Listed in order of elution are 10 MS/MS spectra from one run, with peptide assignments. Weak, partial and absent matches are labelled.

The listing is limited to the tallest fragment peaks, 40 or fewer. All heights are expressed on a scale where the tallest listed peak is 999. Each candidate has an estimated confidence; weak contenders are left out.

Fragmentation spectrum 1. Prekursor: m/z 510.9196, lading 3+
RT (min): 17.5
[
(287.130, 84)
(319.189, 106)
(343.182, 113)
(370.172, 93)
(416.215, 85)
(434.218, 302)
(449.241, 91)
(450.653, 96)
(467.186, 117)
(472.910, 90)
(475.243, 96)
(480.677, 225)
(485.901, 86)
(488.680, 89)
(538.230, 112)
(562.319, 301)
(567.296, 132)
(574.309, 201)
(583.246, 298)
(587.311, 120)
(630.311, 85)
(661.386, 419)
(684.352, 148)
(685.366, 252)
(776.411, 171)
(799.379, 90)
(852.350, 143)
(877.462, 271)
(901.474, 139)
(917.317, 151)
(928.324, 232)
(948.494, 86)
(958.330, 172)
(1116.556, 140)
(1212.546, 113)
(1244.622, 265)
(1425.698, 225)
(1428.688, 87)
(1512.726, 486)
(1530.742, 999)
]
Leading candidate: DAT[-18.0106]QNAATDVKDATK
Posterior probability: 50%
Competing matches: D[-18.0106]ATQNAATDVKDATK (35%); something else (15%)
Too few site-determining ions to place the modification firmly.
Measured neutral mass: 1529.737 Da
Ions assigned under the best match:
[
(287.130, 84) "none"
(319.189, 106) "none"
(343.182, 113) "none"
(370.172, 93) "none"
(416.215, 85) "y4-H2O"
(434.218, 302) "y4"
(449.241, 91) "none"
(450.653, 96) "none"
(467.186, 117) "none"
(472.910, 90) "none"
(475.243, 96) "none"
(480.677, 225) "none"
(485.901, 86) "none"
(488.680, 89) "none"
(538.230, 112) "none"
(562.319, 301) "y5"
(567.296, 132) "y11++"
(574.309, 201) "none"
(583.246, 298) "b6"
(587.311, 120) "none"
(630.311, 85) "none"
(661.386, 419) "y6"
(684.352, 148) "none"
(685.366, 252) "none"
(776.411, 171) "y7"
(799.379, 90) "none"
(852.350, 143) "b9-H2O"
(877.462, 271) "y8"
(901.474, 139) "none"
(917.317, 151) "none"
(928.324, 232) "none"
(948.494, 86) "y9"
(958.330, 172) "none"
(1116.556, 140) "y11-NH3"
(1212.546, 113) "b12"
(1244.622, 265) "y12-NH3"
(1425.698, 225) "none"
(1428.688, 87) "none"
(1512.726, 486) "none"
(1530.742, 999) "precursor"
]

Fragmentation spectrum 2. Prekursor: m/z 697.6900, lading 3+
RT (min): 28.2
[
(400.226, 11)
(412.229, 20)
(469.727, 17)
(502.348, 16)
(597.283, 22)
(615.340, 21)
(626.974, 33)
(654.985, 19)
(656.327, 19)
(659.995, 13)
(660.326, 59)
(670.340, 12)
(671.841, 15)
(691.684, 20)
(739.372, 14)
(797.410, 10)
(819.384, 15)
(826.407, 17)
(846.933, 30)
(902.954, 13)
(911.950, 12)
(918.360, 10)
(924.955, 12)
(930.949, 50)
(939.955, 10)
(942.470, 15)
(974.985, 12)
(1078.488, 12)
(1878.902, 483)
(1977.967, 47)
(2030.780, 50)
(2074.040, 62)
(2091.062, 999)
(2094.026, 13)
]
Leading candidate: IVGETGGKDFIIAHPSANVK with a calcium ion in place of two protons (+37.947 Da); the site is not settled
Posterior probability: 40%
Competing matches: something else (60%)
Measured neutral mass: 2090.048 Da
Ions assigned:
[
(400.226, 11) "none"
(412.229, 20) "y8++"
(469.727, 17) "none"
(502.348, 16) "none"
(597.283, 22) "none"
(615.340, 21) "y6"
(626.974, 33) "y18+++"
(654.985, 19) "none"
(656.327, 19) "none"
(659.995, 13) "y19+++"
(660.326, 59) "none"
(670.340, 12) "b13++"
(671.841, 15) "none"
(691.684, 20) "precursor-H2O+++"
(739.372, 14) "y13++"
(797.410, 10) "none"
(819.384, 15) "none"
(826.407, 17) "none"
(846.933, 30) "y16++"
(902.954, 13) "none"
(911.950, 12) "none"
(918.360, 10) "none"
(924.955, 12) "none"
(930.949, 50) "y18-H2O++"
(939.955, 10) "y18++"
(942.470, 15) "none"
(974.985, 12) "none"
(1078.488, 12) "none"
(1878.902, 483) "y18"
(1977.967, 47) "y19"
(2030.780, 50) "none"
(2074.040, 62) "none"
(2091.062, 999) "precursor"
(2094.026, 13) "none"
]

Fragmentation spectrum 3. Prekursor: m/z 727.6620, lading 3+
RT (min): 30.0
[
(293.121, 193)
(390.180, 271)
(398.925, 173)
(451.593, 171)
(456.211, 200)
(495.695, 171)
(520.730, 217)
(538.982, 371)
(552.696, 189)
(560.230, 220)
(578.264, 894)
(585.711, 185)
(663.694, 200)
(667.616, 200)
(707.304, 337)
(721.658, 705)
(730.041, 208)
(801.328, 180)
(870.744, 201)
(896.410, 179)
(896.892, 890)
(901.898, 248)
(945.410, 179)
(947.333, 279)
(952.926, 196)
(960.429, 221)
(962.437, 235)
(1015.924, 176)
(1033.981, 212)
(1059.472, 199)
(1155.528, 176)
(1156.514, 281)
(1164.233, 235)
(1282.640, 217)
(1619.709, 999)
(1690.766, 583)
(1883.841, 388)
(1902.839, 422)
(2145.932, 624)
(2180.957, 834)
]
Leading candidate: FNQTASTEFPTVGGHDAMDR
Posterior probability: 90%
Explained intensity: 40%
Measured neutral mass: 2179.964 Da
Stretches of unproven order: F1-N2, S6-F9, P10-G13, G14-R20
Ions assigned:
[
(293.121, 193) "none"
(390.180, 271) "b3"
(398.925, 173) "none"
(451.593, 171) "none"
(456.211, 200) "none"
(495.695, 171) "none"
(520.730, 217) "y10-H2O++"
(538.982, 371) "none"
(552.696, 189) "none"
(560.230, 220) "none"
(578.264, 894) "y11++"
(585.711, 185) "none"
(663.694, 200) "none"
(667.616, 200) "none"
(707.304, 337) "y13-H2O++"
(721.658, 705) "precursor-H2O+++"
(730.041, 208) "none"
(801.328, 180) "y7"
(870.744, 201) "none"
(896.410, 179) "y17++"
(896.892, 890) "none"
(901.898, 248) "none"
(945.410, 179) "none"
(947.333, 279) "none"
(952.926, 196) "none"
(960.429, 221) "y18++"
(962.437, 235) "none"
(1015.924, 176) "none"
(1033.981, 212) "none"
(1059.472, 199) "none"
(1155.528, 176) "y11"
(1156.514, 281) "none"
(1164.233, 235) "none"
(1282.640, 217) "none"
(1619.709, 999) "y15"
(1690.766, 583) "y16"
(1883.841, 388) "none"
(1902.839, 422) "y18-NH3"
(2145.932, 624) "none"
(2180.957, 834) "none"
]

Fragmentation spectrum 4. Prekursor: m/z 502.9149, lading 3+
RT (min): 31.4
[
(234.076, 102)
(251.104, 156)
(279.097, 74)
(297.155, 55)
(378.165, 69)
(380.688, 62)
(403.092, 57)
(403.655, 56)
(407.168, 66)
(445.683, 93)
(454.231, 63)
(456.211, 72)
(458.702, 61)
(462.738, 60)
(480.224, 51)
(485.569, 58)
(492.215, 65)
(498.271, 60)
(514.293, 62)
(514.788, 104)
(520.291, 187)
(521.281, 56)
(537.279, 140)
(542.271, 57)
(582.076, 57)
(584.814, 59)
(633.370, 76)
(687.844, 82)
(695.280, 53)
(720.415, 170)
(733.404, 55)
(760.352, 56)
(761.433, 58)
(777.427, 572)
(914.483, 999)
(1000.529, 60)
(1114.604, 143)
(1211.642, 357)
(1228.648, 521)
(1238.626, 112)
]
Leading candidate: DYNSIHGSIFTPR
Posterior probability: 99%
Explained intensity: 57%
Measured neutral mass: 1505.723 Da
Stretches of unproven order: D1-Y2, F10-R13
Ions assigned:
[
(234.076, 102) "none"
(251.104, 156) "a2"
(279.097, 74) "b2"
(297.155, 55) "none"
(378.165, 69) "none"
(380.688, 62) "none"
(403.092, 57) "none"
(403.655, 56) "none"
(407.168, 66) "none"
(445.683, 93) "none"
(454.231, 63) "none"
(456.211, 72) "none"
(458.702, 61) "none"
(462.738, 60) "none"
(480.224, 51) "none"
(485.569, 58) "none"
(492.215, 65) "none"
(498.271, 60) "none"
(514.293, 62) "y9++"
(514.788, 104) "none"
(520.291, 187) "y4"
(521.281, 56) "none"
(537.279, 140) "none"
(542.271, 57) "none"
(582.076, 57) "none"
(584.814, 59) "none"
(633.370, 76) "y5"
(687.844, 82) "y12-NH3++"
(695.280, 53) "none"
(720.415, 170) "y6"
(733.404, 55) "none"
(760.352, 56) "none"
(761.433, 58) "none"
(777.427, 572) "y7"
(914.483, 999) "y8"
(1000.529, 60) "none"
(1114.604, 143) "y10"
(1211.642, 357) "none"
(1228.648, 521) "y11"
(1238.626, 112) "none"
]

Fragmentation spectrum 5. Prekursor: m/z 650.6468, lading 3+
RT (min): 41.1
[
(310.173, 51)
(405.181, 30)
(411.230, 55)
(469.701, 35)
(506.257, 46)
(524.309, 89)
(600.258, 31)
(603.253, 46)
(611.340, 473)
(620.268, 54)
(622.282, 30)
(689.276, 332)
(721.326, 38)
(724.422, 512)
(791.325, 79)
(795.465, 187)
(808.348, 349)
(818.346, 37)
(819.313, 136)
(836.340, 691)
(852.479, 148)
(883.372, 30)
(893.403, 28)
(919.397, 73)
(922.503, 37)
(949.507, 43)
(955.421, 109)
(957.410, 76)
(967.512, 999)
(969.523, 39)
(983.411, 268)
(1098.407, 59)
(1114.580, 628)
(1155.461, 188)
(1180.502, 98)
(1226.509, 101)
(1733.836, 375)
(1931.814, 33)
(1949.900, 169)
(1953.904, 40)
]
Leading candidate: SEDKNDFFN[+0.9840]GALSLTYK
Posterior probability: 99%
Explained intensity: 85%
Measured neutral mass: 1948.919 Da
Stretches of unproven order: S1-E2, D3-D6, Y16-K17
Ions assigned:
[
(310.173, 51) "y2"
(405.181, 30) "none"
(411.230, 55) "y3"
(469.701, 35) "none"
(506.257, 46) "none"
(524.309, 89) "y4"
(600.258, 31) "none"
(603.253, 46) "none"
(611.340, 473) "y5"
(620.268, 54) "none"
(622.282, 30) "none"
(689.276, 332) "b6"
(721.326, 38) "none"
(724.422, 512) "y6"
(791.325, 79) "none"
(795.465, 187) "y7"
(808.348, 349) "a7"
(818.346, 37) "b7-H2O"
(819.313, 136) "b7-NH3"
(836.340, 691) "b7"
(852.479, 148) "y8"
(883.372, 30) "none"
(893.403, 28) "b16-H2O++"
(919.397, 73) "none"
(922.503, 37) "none"
(949.507, 43) "y9-H2O"
(955.421, 109) "a8"
(957.410, 76) "none"
(967.512, 999) "y9"
(969.523, 39) "none"
(983.411, 268) "b8"
(1098.407, 59) "none"
(1114.580, 628) "y10"
(1155.461, 188) "b10"
(1180.502, 98) "none"
(1226.509, 101) "b11"
(1733.836, 375) "y15"
(1931.814, 33) "none"
(1949.900, 169) "none"
(1953.904, 40) "none"
]

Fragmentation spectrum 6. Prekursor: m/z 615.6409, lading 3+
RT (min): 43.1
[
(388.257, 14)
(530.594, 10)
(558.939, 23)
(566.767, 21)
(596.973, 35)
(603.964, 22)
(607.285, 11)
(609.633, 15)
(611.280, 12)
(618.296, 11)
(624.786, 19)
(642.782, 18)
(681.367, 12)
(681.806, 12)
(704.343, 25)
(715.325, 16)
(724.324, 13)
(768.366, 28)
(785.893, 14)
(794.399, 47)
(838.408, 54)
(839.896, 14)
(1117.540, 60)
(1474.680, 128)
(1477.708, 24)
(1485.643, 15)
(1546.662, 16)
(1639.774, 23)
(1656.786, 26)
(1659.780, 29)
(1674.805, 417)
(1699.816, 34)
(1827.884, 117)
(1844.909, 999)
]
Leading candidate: GISILNDQSSLGLAQYK plus a calcium ion in place of two protons (+37.947 Da), site not determined
Posterior probability: 25%
Competing matches: something else (75%)
Measured neutral mass: 1843.901 Da
Ions assigned:
[
(388.257, 14) "none"
(530.594, 10) "none"
(558.939, 23) "y15+++"
(566.767, 21) "none"
(596.973, 35) "none"
(603.964, 22) "none"
(607.285, 11) "none"
(609.633, 15) "precursor-H2O+++"
(611.280, 12) "none"
(618.296, 11) "none"
(624.786, 19) "none"
(642.782, 18) "none"
(681.367, 12) "none"
(681.806, 12) "none"
(704.343, 25) "none"
(715.325, 16) "none"
(724.324, 13) "none"
(768.366, 28) "none"
(785.893, 14) "none"
(794.399, 47) "y14++"
(838.408, 54) "none"
(839.896, 14) "none"
(1117.540, 60) "none"
(1474.680, 128) "y13"
(1477.708, 24) "none"
(1485.643, 15) "none"
(1546.662, 16) "none"
(1639.774, 23) "none"
(1656.786, 26) "y15-H2O"
(1659.780, 29) "none"
(1674.805, 417) "y15"
(1699.816, 34) "none"
(1827.884, 117) "none"
(1844.909, 999) "precursor"
]

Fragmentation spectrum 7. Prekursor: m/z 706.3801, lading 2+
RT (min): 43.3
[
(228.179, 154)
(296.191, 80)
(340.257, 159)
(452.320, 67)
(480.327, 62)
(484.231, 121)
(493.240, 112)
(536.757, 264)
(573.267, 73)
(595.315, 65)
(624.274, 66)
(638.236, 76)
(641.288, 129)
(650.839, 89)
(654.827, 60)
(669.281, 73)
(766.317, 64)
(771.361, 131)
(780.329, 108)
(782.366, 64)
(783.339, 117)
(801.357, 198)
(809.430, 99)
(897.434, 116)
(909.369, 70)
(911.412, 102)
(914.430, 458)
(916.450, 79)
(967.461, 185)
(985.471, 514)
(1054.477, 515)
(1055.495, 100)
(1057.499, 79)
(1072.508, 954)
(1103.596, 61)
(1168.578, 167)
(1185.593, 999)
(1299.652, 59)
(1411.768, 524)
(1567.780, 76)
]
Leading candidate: LLLSAINNWEQ[-17.0265]K
Posterior probability: 25%
Competing matches: LLLSAINN[-17.0265]WEQK (5%); LLLSAIN[-17.0265]NWEQK (5%); something else (65%)
Too few site-determining ions to place the modification firmly.
Measured neutral mass: 1410.746 Da
Ions assigned under the best match:
[
(228.179, 154) "none"
(296.191, 80) "none"
(340.257, 159) "b3"
(452.320, 67) "none"
(480.327, 62) "none"
(484.231, 121) "y8-H2O++"
(493.240, 112) "y8++"
(536.757, 264) "y9++"
(573.267, 73) "y4"
(595.315, 65) "none"
(624.274, 66) "none"
(638.236, 76) "none"
(641.288, 129) "none"
(650.839, 89) "none"
(654.827, 60) "none"
(669.281, 73) "none"
(766.317, 64) "none"
(771.361, 131) "none"
(780.329, 108) "none"
(782.366, 64) "none"
(783.339, 117) "y6-H2O"
(801.357, 198) "y6"
(809.430, 99) "none"
(897.434, 116) "none"
(909.369, 70) "none"
(911.412, 102) "none"
(914.430, 458) "y7"
(916.450, 79) "none"
(967.461, 185) "y8-H2O"
(985.471, 514) "y8"
(1054.477, 515) "none"
(1055.495, 100) "none"
(1057.499, 79) "none"
(1072.508, 954) "y9"
(1103.596, 61) "none"
(1168.578, 167) "y10-NH3"
(1185.593, 999) "y10"
(1299.652, 59) "none"
(1411.768, 524) "precursor"
(1567.780, 76) "none"
]

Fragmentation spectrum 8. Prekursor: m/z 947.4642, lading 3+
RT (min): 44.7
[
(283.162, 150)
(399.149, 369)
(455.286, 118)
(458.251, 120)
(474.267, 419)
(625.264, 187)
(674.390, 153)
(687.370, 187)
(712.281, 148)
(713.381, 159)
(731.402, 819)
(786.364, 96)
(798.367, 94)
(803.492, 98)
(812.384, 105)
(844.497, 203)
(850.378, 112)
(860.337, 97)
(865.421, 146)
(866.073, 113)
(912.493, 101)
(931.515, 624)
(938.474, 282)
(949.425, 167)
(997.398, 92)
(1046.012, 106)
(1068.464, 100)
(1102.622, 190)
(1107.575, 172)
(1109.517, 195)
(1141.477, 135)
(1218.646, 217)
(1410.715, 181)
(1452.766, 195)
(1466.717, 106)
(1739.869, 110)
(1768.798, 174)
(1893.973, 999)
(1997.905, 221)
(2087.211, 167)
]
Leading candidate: NIPDADPESGLGSNVGSQGLSIGSLPTTR as its M+1 isotope
Posterior probability: 45%
Competing matches: N[+0.9840]IPDADPESGLGSNVGSQGLSIGSLPTTR (20%); NIPDADPESGLGSN[+0.9840]VGSQGLSIGSLPTTR (15%); something else (20%)
Measured neutral mass: 2839.371 Da (M+1 peak)
Ions assigned under the best match:
[
(283.162, 150) "none"
(399.149, 369) "internal-PDAD"
(455.286, 118) "none"
(458.251, 120) "none"
(474.267, 419) "y4"
(625.264, 187) "none"
(674.390, 153) "y6"
(687.370, 187) "y14++"
(712.281, 148) "none"
(713.381, 159) "y7-H2O"
(731.402, 819) "y7"
(786.364, 96) "none"
(798.367, 94) "none"
(803.492, 98) "none"
(812.384, 105) "none"
(844.497, 203) "y8"
(850.378, 112) "none"
(860.337, 97) "none"
(865.421, 146) "none"
(866.073, 113) "none"
(912.493, 101) "none"
(931.515, 624) "y9"
(938.474, 282) "none"
(949.425, 167) "none"
(997.398, 92) "none"
(1046.012, 106) "none"
(1068.464, 100) "none"
(1102.622, 190) "none"
(1107.575, 172) "y23++"
(1109.517, 195) "b11"
(1141.477, 135) "none"
(1218.646, 217) "none"
(1410.715, 181) "none"
(1452.766, 195) "none"
(1466.717, 106) "none"
(1739.869, 110) "none"
(1768.798, 174) "none"
(1893.973, 999) "none"
(1997.905, 221) "none"
(2087.211, 167) "none"
]

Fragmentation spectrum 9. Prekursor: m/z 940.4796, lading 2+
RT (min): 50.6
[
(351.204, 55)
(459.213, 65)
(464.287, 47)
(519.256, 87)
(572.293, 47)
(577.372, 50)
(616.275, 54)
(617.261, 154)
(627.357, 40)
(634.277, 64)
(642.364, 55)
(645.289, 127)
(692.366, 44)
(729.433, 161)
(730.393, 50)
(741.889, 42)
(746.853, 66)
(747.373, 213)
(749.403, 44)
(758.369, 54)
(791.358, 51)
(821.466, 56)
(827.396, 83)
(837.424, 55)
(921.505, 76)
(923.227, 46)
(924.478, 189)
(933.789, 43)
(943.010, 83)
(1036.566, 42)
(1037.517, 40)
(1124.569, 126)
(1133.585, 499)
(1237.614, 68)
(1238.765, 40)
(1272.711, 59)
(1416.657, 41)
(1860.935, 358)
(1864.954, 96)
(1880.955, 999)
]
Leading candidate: QYNLDLPN[+0.9840]TAGDILFGK
Posterior probability: 90%
Explained intensity: 31%
Measured neutral mass: 1878.945 Da
Stretches of unproven order: Q1-L4, P7-N8, T9-D12, F15-K17
Ions assigned:
[
(351.204, 55) "y3"
(459.213, 65) "none"
(464.287, 47) "y4"
(519.256, 87) "b4"
(572.293, 47) "none"
(577.372, 50) "y5"
(616.275, 54) "b5-H2O"
(617.261, 154) "b5-NH3"
(627.357, 40) "none"
(634.277, 64) "b5"
(642.364, 55) "none"
(645.289, 127) "none"
(692.366, 44) "none"
(729.433, 161) "none"
(730.393, 50) "none"
(741.889, 42) "none"
(746.853, 66) "none"
(747.373, 213) "b6"
(749.403, 44) "none"
(758.369, 54) "none"
(791.358, 51) "none"
(821.466, 56) "none"
(827.396, 83) "b7-NH3"
(837.424, 55) "none"
(921.505, 76) "y9"
(923.227, 46) "none"
(924.478, 189) "none"
(933.789, 43) "none"
(943.010, 83) "none"
(1036.566, 42) "none"
(1037.517, 40) "none"
(1124.569, 126) "none"
(1133.585, 499) "y11"
(1237.614, 68) "none"
(1238.765, 40) "none"
(1272.711, 59) "none"
(1416.657, 41) "b13"
(1860.935, 358) "none"
(1864.954, 96) "none"
(1880.955, 999) "none"
]

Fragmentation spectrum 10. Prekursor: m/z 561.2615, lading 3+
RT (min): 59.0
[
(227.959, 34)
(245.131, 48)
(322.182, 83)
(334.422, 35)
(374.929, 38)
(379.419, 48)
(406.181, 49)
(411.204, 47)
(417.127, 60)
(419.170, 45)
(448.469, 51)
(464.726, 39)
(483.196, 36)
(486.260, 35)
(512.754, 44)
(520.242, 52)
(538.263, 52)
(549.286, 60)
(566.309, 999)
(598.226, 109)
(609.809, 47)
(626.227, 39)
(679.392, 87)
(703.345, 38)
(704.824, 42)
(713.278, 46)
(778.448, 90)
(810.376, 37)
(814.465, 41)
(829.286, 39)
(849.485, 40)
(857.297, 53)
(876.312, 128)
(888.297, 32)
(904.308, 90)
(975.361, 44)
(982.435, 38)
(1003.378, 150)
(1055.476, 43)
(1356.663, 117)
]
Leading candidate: DYWAASDAVLPFFR and an aluminium ion in place of three protons (+23.958 Da), position not fixed by the fragments
Posterior probability: 40%
Competing matches: something else (60%)
Measured neutral mass: 1680.763 Da
Ions assigned:
[
(227.959, 34) "none"
(245.131, 48) "none"
(322.182, 83) "y2"
(334.422, 35) "none"
(374.929, 38) "none"
(379.419, 48) "none"
(406.181, 49) "none"
(411.204, 47) "none"
(417.127, 60) "none"
(419.170, 45) "none"
(448.469, 51) "none"
(464.726, 39) "none"
(483.196, 36) "none"
(486.260, 35) "none"
(512.754, 44) "none"
(520.242, 52) "none"
(538.263, 52) "y9++"
(549.286, 60) "y4-NH3"
(566.309, 999) "y4"
(598.226, 109) "none"
(609.809, 47) "none"
(626.227, 39) "none"
(679.392, 87) "y5"
(703.345, 38) "none"
(704.824, 42) "none"
(713.278, 46) "none"
(778.448, 90) "y6"
(810.376, 37) "none"
(814.465, 41) "none"
(829.286, 39) "none"
(849.485, 40) "y7"
(857.297, 53) "none"
(876.312, 128) "a8"
(888.297, 32) "none"
(904.308, 90) "b8"
(975.361, 44) "none"
(982.435, 38) "none"
(1003.378, 150) "b9"
(1055.476, 43) "none"
(1356.663, 117) "none"
]

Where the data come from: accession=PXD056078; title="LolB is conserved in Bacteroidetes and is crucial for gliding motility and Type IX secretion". This sample is of Flavobacterium johnsoniae origin. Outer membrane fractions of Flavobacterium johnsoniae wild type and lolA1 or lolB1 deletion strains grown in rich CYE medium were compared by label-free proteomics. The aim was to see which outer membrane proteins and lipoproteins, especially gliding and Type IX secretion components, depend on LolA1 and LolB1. Membranes pelleted by ultracentrifugation, inner membrane solubilized with N-lauroylsarcosine; FASP trypsin digestion; nanoElute2 60 min gradient, C18 25 cm column; timsTOF Pro PASEF; PEAKS label-free quantification. Digestion enzyme: trypsin. Data were collected on timsTOF Pro.